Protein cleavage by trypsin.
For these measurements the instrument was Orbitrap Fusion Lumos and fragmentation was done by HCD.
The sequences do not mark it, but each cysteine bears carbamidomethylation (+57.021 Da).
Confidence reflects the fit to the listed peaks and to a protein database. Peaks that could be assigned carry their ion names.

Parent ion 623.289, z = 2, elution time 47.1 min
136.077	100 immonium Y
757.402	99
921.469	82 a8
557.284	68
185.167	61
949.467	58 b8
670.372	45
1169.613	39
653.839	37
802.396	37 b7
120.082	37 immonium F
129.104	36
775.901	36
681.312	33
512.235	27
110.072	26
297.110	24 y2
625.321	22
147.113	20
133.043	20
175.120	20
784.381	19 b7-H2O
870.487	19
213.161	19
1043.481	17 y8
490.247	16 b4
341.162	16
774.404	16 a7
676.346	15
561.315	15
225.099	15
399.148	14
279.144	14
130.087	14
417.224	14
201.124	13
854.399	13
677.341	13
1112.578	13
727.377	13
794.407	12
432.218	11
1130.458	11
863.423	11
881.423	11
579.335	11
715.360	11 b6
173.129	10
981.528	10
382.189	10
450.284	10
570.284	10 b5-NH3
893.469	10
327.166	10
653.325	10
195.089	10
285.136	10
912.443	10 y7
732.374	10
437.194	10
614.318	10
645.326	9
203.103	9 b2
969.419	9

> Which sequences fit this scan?
  TTMRPQSFYD	0.99

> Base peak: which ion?
The peak at m/z 136.077 is immonium Y: the immonium ion of tyrosine.